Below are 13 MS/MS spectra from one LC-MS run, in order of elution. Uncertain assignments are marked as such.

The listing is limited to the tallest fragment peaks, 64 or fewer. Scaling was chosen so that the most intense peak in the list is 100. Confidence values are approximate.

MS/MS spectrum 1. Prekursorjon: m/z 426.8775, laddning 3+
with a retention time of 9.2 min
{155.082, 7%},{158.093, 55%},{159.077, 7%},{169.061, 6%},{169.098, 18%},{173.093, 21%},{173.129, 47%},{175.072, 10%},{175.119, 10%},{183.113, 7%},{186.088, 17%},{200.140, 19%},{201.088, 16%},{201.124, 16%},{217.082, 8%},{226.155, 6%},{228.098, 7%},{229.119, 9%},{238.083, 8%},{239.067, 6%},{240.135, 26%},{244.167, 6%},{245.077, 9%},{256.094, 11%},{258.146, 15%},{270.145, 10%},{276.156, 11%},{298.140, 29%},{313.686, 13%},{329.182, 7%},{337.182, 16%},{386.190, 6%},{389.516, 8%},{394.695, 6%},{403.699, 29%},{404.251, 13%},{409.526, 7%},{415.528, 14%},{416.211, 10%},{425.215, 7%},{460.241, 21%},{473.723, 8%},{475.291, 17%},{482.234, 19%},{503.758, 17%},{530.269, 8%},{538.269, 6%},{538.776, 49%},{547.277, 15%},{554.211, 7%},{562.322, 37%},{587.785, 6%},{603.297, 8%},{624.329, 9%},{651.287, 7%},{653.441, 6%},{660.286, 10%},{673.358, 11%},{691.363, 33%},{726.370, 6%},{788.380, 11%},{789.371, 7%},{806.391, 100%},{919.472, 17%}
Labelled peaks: {"y1": 175.119, "y7++": 425.215, "y8++": 482.234, "y9++": 538.776, "y10++": 603.297, "b2": 201.088, "y1-NH3": 158.093, "y4-NH3": 530.269, "y7-H2O++": 416.211, "y8-NH3++": 473.723, "a2": 173.093, "LNT internal": 329.182}
Call: AELNTSNSERR selected as M+2, probability 0.90

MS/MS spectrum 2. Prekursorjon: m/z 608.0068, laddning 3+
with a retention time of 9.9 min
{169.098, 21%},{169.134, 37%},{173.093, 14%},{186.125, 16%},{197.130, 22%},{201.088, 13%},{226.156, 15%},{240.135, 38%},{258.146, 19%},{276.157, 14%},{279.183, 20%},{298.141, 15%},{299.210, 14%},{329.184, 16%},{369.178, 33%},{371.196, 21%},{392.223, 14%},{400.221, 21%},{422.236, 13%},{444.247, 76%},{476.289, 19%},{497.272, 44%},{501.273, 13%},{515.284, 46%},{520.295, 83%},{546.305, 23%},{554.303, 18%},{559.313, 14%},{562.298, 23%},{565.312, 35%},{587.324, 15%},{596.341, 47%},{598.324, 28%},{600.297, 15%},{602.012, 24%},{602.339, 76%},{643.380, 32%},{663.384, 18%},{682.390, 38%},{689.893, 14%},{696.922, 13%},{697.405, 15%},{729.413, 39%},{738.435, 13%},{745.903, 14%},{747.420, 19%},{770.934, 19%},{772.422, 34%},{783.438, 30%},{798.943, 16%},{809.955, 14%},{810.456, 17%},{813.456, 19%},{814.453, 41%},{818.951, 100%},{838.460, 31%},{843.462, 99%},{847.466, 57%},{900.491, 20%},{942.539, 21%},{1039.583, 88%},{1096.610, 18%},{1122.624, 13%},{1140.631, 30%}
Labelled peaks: {"y2": 276.157, "y4": 444.247, "y5": 515.284, "y5++": 258.146, "y6": 643.380, "y7": 772.422, "y8": 843.462, "y8++": 422.236, "y9": 942.539, "y10": 1039.583, "y10++": 520.295, "y11": 1140.631, "y12++": 663.384, "y15++": 798.943, "y16++": 847.466, "y16+++": 565.312, "b2": 226.156, "b5": 497.272, "b6": 682.390, "b7": 783.438, "b7++": 392.223, "b13++": 689.893, "b16++": 838.460, "y3-H2O": 329.184, "y11-H2O": 1122.624, "b3-H2O": 279.183, "b5-H2O++": 240.135, "b14-H2O++": 729.413, "p-H2O+++": 602.012, "p-NH3+++": 602.339, "PA internal": 169.098, "PV-CO internal": 169.134, "AE-CO internal": 173.093, "PV internal": 197.130, "AE internal": 201.088, "PAE internal": 298.141, "PAAE internal": 369.178, "AEKA internal": 400.221, "PVAEKA internal": 596.341}
Call: KPAAEK(cam)TPVAEKAPAEK, probability 0.30; alternatively (cam)-KPAAEKTPVAEKAPAEK, probability 0.30; alternatively K(cam)PAAEKTPVAEKAPAEK, probability 0.10; alternatively something else, probability 0.30

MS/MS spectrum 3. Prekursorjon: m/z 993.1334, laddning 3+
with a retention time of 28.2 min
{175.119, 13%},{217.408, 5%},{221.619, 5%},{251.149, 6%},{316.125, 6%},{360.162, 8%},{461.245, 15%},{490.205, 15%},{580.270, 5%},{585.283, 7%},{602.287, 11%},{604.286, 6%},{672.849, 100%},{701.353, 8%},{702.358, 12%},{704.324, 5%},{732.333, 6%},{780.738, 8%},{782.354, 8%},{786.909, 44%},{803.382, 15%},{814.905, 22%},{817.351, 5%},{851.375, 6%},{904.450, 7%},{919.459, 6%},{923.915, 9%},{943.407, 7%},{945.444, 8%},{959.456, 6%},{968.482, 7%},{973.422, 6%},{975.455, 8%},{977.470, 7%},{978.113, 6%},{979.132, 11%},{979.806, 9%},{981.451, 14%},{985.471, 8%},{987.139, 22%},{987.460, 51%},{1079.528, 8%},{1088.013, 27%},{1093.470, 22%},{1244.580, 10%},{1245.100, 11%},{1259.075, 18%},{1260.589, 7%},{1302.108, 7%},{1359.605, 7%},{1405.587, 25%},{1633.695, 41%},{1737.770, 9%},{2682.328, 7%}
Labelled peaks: {"y1": 175.119, "y4": 461.245, "y6": 704.324, "y8": 904.450, "y12++": 672.849, "y14++": 786.909, "y23++": 1244.580, "y24++": 1302.108, "b4": 490.205, "b7": 803.382, "b13": 1405.587, "b15": 1633.695, "b15++": 817.351, "b17++": 923.915, "b20++": 1088.013, "b23++": 1259.075, "y18-NH3++": 985.471, "b9-H2O": 973.422, "p-H2O+++": 987.139, "p-NH3+++": 987.460}
Call: SMRDAIEGMNGQDLDGRNITVNEAQSR, probability 0.80; alternatively AM(ox)RDAIEGMNGQDLDGRNITVNEAQSR, probability 0.10

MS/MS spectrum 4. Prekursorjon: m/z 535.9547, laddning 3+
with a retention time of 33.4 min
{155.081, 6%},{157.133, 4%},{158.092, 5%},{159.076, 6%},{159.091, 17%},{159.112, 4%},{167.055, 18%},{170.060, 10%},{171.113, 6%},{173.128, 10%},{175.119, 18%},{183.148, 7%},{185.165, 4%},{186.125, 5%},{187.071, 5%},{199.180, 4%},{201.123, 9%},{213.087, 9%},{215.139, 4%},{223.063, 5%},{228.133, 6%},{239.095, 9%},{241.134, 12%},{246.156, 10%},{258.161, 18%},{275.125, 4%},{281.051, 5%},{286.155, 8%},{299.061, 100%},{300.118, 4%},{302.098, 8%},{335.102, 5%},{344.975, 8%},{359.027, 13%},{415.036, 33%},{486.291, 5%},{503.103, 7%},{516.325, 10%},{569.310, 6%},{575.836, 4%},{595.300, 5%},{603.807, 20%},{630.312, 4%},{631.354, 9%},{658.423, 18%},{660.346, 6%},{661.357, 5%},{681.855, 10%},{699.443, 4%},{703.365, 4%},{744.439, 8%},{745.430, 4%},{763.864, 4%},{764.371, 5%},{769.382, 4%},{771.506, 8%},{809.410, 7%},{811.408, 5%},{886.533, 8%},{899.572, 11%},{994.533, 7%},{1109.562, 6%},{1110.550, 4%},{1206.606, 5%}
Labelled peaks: {"y4": 516.325, "y5": 631.354, "y6": 744.439, "y8": 994.533, "y9": 1109.562, "y10": 1206.606, "y10++": 603.807, "y11++": 660.346, "b2": 286.155, "y10-NH3++": 595.300, "a2": 258.161, "immonium W": 159.091}
Call: WVLPDSYLDVRNK selected as M+1, probability 0.99

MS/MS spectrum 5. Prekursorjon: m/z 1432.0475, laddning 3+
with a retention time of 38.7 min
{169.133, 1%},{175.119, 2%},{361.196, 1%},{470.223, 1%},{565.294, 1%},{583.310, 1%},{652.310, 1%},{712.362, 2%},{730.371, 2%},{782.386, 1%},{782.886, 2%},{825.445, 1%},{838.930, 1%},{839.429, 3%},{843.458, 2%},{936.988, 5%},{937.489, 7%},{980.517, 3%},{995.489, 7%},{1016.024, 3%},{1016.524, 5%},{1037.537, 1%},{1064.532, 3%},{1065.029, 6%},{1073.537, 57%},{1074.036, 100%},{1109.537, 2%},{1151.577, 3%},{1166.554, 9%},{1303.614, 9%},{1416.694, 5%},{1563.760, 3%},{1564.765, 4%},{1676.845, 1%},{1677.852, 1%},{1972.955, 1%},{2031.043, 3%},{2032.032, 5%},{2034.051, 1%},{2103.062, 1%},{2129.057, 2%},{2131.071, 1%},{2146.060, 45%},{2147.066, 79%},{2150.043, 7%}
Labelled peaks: -
Call: no peptide assigned

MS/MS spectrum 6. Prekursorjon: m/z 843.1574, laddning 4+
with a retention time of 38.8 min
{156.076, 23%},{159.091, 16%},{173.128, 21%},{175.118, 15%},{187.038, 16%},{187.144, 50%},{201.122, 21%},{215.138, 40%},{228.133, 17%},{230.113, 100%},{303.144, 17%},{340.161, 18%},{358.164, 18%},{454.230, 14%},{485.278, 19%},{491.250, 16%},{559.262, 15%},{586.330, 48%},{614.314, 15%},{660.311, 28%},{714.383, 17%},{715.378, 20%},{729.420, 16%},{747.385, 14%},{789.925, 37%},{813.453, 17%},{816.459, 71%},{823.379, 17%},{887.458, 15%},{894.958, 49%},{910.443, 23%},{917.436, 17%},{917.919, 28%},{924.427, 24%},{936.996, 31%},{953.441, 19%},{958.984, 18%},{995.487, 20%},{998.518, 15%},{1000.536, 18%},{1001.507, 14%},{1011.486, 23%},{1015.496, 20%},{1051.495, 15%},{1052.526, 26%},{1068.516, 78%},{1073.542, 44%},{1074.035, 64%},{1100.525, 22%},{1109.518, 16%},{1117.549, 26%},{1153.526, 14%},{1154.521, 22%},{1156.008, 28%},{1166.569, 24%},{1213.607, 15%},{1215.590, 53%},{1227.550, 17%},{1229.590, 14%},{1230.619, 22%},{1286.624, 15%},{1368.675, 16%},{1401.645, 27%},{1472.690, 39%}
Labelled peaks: {"y1": 156.076, "y2": 303.144, "y5": 559.262, "y6": 660.311, "y7": 823.379, "y8": 924.427, "y10": 1109.518, "y16++": 917.919, "y17++": 953.441, "b2": 201.122, "b9": 887.458, "b10": 1000.536, "y19-NH3++": 1051.495, "a2": 173.128, "immonium W": 159.091}
Call: VTTGDGRSLISYNVAPAHWSFGQTYTGAQFH selected as M+1, probability 0.80; alternatively VTTGDGRSLISYN(deam)VAPAHWSFGQTYTGAQFH, probability 0.10

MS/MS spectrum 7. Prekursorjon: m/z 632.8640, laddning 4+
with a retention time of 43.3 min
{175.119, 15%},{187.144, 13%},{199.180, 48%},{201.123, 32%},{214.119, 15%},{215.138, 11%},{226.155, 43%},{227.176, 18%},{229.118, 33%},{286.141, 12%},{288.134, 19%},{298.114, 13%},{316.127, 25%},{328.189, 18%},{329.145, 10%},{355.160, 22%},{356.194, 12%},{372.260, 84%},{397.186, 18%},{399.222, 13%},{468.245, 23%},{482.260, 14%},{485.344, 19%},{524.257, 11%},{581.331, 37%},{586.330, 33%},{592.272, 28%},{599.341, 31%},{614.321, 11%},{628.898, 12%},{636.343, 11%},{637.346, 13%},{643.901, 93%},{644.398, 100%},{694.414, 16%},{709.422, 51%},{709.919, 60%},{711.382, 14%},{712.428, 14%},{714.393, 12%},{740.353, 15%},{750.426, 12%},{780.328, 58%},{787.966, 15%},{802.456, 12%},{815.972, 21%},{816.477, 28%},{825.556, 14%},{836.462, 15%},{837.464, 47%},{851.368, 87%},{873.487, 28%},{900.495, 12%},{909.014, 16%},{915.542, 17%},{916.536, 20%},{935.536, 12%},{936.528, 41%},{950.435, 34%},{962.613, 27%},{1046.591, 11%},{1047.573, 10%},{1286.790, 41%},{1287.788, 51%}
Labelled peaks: {"y3": 372.260, "y4": 485.344, "y7": 825.556, "y8": 962.613, "y11": 1287.788, "y11++": 644.398, "y12++": 709.919, "y14++": 787.966, "y15++": 816.477, "y16++": 873.487, "y17++": 909.014, "b2": 227.176, "b4": 399.222, "b6": 599.341, "b7": 712.428, "y17-NH3++": 900.495, "b6-H2O": 581.331, "b7-H2O": 694.414, "b10-H2O": 936.528, "a2": 199.180, "GGV internal": 214.119, "LGD internal": 286.141, "IANG internal": 356.194}
Call: LLGDVTIANGGVMPN(deam)IHNLLLPKK, probability 0.80; alternatively LLGDVTIAN(deam)GGVMPNIHNLLLPKK, probability 0.15

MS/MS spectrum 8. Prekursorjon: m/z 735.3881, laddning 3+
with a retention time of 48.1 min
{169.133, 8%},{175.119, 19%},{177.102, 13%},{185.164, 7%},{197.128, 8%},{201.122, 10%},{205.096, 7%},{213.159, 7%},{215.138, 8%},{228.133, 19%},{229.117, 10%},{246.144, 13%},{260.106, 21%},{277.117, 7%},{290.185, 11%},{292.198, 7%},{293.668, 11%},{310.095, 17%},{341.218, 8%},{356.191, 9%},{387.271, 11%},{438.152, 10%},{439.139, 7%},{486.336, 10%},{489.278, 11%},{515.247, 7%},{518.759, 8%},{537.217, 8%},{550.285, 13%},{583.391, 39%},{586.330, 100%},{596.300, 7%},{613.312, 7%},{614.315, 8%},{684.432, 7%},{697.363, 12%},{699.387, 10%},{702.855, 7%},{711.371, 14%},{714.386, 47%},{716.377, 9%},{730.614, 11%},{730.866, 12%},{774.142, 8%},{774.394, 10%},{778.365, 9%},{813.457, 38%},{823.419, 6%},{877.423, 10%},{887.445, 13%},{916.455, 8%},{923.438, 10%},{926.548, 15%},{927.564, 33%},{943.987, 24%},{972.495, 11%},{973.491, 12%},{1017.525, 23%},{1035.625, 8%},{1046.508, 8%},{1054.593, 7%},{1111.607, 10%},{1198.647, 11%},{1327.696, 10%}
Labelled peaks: -
Call: unassigned

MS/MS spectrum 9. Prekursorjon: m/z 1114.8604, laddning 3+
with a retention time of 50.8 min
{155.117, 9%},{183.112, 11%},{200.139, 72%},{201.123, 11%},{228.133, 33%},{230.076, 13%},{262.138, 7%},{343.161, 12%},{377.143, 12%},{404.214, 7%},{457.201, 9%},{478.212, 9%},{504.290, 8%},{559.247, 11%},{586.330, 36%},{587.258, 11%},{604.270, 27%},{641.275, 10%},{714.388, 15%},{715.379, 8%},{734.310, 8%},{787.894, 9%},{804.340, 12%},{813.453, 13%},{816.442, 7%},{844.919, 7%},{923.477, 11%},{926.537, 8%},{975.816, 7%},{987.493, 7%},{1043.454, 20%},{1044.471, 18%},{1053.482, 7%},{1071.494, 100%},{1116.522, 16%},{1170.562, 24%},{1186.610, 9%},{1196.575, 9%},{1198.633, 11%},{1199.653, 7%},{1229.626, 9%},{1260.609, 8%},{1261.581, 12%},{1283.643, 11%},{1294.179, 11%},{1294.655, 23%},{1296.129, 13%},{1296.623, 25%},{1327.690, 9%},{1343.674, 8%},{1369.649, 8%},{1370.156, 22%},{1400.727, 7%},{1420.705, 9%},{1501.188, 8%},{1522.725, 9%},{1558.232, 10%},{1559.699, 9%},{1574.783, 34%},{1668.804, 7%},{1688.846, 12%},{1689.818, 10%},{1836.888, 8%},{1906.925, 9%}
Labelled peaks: {"y2": 262.138, "y4": 478.212, "y5": 641.275, "y6": 804.340, "y9": 1071.494, "y10": 1170.562, "y11": 1283.643, "y12": 1420.705, "y14": 1574.783, "y14++": 787.894, "y15++": 844.919, "y17": 1906.925, "y22++": 1260.609, "y23++": 1296.129, "y24++": 1369.649, "b2": 228.133, "b3": 343.161, "b4": 457.201, "b5": 604.270, "y9-H2O": 1053.482, "b6-NH3": 734.310, "a2": 200.139, "DN internal": 230.076, "DNF internal": 377.143, "PGHIV internal": 504.290, "y23++ iso1": 1296.623, "y24++ iso1": 1370.156}
Call: NIDNFFAENEQLAFNPGHIVPGLYYSEDK selected as M+1, probability 0.40; alternatively NIDNFFAENEQ(deam)LAFNPGHIVPGLYYSEDK, probability 0.25; alternatively NIDNFFAEN(deam)EQLAFNPGHIVPGLYYSEDK, probability 0.15; alternatively something else, probability 0.20

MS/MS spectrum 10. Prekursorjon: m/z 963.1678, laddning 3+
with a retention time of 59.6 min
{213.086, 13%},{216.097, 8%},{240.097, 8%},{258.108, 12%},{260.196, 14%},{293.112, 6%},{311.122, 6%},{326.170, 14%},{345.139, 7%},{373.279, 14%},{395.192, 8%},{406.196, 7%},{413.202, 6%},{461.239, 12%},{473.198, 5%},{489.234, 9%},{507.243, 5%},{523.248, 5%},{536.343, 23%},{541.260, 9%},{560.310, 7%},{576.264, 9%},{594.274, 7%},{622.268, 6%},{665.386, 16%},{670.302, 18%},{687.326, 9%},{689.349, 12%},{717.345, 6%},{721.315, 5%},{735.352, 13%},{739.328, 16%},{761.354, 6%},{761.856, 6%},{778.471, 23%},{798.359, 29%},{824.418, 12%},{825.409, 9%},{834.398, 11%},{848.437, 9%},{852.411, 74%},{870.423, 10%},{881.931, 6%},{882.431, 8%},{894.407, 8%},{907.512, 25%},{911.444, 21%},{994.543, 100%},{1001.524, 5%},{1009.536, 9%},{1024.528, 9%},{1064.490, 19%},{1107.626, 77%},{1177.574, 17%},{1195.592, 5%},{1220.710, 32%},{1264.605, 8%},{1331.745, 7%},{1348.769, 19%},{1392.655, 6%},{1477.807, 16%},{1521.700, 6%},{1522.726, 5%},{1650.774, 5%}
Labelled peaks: {"y2": 260.196, "y3": 373.279, "y4": 536.343, "y5": 665.386, "y7": 907.512, "y8": 994.543, "y9": 1107.626, "y10": 1220.710, "y11": 1348.769, "y12": 1477.807, "y17++": 1009.536, "b2": 293.112, "b4": 507.243, "b5": 594.274, "b7": 870.423, "b10": 1195.592, "y11-NH3": 1331.745, "b4-H2O": 489.234, "b5-H2O": 576.264, "b6-H2O": 739.328, "b7-H2O": 852.411, "b9-H2O": 1064.490, "b10-H2O": 1177.574, "b11-H2O": 1264.605, "b12-H2O": 1392.655, "b13-H2O": 1521.700, "PD internal": 213.086, "SQ internal": 216.097, "QE-H2O internal": 240.097, "QE internal": 258.108, "LPD internal": 326.170, "SQE internal": 345.139, "EYL internal": 406.196, "PDLS internal": 413.202, "SYLP internal": 461.239, "SQEQ internal": 473.198, "PDLSQ internal": 541.260, "PDLSQE internal": 670.302}
Call: YETLSYLPDLSQEQLLSE(me)VEYLLK, probability 0.35; alternatively YETLSYLPDLSQEQLLSEVE(me)YLLK, probability 0.20; alternatively something else, probability 0.45

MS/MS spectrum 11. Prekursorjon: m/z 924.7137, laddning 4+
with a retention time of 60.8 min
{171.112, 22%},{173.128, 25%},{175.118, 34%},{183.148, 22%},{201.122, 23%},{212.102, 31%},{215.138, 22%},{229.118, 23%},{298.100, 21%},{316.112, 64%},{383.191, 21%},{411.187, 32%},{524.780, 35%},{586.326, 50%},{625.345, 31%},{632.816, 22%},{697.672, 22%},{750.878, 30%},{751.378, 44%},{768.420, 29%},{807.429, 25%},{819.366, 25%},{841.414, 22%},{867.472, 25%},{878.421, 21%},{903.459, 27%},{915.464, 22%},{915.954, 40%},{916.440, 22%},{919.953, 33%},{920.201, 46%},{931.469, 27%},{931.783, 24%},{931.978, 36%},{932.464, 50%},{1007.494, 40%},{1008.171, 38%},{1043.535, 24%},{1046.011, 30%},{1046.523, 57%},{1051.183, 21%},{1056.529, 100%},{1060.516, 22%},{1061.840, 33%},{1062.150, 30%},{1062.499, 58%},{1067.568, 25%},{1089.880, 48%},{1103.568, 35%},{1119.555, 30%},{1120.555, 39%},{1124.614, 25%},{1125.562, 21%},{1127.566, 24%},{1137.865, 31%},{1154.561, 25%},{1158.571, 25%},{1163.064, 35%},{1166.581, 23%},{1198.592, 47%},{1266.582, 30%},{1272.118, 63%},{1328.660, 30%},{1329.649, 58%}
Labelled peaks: {"y1": 175.118, "y9++": 524.780, "y11++": 632.816, "y13++": 750.878, "y14++": 807.429, "y16++": 931.469, "y18++": 1046.011, "y18+++": 697.672, "y19++": 1119.555, "y20++": 1163.064, "y21++": 1198.592, "y22++": 1272.118, "y23++": 1328.660, "y24+++": 931.783, "y27+++": 1007.494, "y28+++": 1056.529, "b3": 316.112, "b21++": 1166.581, "y20-NH3++": 1154.561, "b3-H2O": 298.100, "b4-H2O": 411.187, "p-H2O++++": 919.953, "p-NH3++++": 920.201, "y13++ iso1": 751.378, "y16++ iso1": 931.978}
Call: EGELVFGVAHIFASFNDTFIHVTDLSGRETMVR selected as M+1, probability 0.99

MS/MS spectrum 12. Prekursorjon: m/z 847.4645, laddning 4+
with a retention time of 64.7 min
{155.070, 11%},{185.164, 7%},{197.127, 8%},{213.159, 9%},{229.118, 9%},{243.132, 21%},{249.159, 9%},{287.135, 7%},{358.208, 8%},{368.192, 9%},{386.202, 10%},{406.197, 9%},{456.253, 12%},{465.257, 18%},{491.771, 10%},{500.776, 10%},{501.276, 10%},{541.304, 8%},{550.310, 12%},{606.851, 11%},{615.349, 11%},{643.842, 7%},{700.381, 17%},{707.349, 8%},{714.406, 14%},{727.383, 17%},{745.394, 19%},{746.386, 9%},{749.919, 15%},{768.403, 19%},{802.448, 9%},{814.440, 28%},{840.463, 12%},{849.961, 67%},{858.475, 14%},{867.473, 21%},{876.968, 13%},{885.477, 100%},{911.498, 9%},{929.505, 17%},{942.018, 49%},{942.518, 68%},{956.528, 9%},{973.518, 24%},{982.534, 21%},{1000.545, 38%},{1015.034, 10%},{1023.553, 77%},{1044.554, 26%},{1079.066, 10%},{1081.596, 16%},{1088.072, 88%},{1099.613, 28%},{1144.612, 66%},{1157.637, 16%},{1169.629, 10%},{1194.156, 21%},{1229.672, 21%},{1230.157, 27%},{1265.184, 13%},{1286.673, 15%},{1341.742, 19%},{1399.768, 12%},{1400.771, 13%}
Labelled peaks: {"y7": 802.448, "y9": 973.518, "y10": 1044.554, "y11": 1157.637, "y12": 1286.673, "y12++": 643.842, "y13": 1399.768, "y13++": 700.381, "y14++": 749.919, "y15++": 814.440, "y16++": 849.961, "y17++": 885.477, "y18++": 942.018, "y19++": 1023.553, "y20++": 1088.072, "y21++": 1144.612, "y22++": 1194.156, "y23++": 1229.672, "y24++": 1265.184, "b5": 386.202, "b8": 745.394, "b9": 858.475, "b10": 929.505, "b11": 1000.545, "b12": 1099.613, "b14": 1341.742, "y17-NH3++": 876.968, "y19-NH3++": 1015.034, "y20-H2O++": 1079.066, "b5-H2O": 368.192, "b8-H2O": 727.383, "b9-H2O": 840.463, "b10-H2O": 911.498, "b11-H2O": 982.534, "b12-H2O": 1081.596, "a5": 358.208, "VL-CO internal": 185.164, "PV internal": 197.127, "VL internal": 213.159, "EV internal": 229.118, "LE internal": 243.132, "GTGA internal": 287.135, "LEY internal": 406.197, "PVYLAA internal": 615.349, "y18++ iso1": 942.518, "y13 iso1": 1400.771}
Call: VGTGAPVYLAAVLEYLAAEVLELAGNAARDNKK, probability 0.90

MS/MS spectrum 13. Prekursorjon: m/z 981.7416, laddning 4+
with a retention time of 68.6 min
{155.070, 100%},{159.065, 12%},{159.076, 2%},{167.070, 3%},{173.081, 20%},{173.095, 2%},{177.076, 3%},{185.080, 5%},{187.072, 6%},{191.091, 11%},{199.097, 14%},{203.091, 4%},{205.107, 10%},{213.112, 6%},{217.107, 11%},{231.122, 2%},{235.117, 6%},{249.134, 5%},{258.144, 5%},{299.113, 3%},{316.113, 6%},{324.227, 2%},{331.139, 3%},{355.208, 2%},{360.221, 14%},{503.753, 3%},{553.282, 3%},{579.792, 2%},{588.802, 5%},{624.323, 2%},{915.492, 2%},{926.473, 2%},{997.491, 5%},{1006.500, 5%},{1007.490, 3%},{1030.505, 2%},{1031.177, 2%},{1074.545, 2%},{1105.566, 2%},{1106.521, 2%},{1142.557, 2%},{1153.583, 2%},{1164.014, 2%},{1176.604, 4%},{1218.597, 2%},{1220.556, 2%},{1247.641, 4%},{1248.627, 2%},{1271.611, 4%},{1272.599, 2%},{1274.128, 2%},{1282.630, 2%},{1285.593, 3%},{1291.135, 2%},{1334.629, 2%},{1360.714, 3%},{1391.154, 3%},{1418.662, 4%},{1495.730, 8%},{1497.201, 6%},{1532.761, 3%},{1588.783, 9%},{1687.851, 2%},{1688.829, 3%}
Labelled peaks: {"y3": 355.208, "y10": 1142.557, "y11": 1271.611, "y12": 1418.662, "y14": 1588.783, "y15": 1687.851, "y21++": 1153.583, "y23++": 1282.630, "b9": 1006.500, "b9++": 503.753, "b10": 1105.566, "b10++": 553.282, "b11": 1176.604, "b11++": 588.802, "b12": 1247.641, "b12++": 624.323, "b13": 1360.714, "y23-NH3++": 1274.128, "b11-H2O++": 579.792}
Call: TDLRFQSSAVAALQ(deam)EAAEAYLVGLFEDTNLC(cam)AIHAK, probability 0.75; alternatively something else, probability 0.25

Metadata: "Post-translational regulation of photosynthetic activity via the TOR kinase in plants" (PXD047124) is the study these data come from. Origin (species): Nicotiana benthamiana. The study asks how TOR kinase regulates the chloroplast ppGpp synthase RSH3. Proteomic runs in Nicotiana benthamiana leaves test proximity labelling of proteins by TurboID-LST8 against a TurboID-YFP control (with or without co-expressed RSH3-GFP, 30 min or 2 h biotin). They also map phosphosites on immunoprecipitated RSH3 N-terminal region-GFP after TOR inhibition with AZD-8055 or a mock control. Sample conditions: material: leaf; treatment: vehicle (DMSO). Proteins were cut into peptides with trypsin. Spectra from Q Exactive, fragmentation method HCD.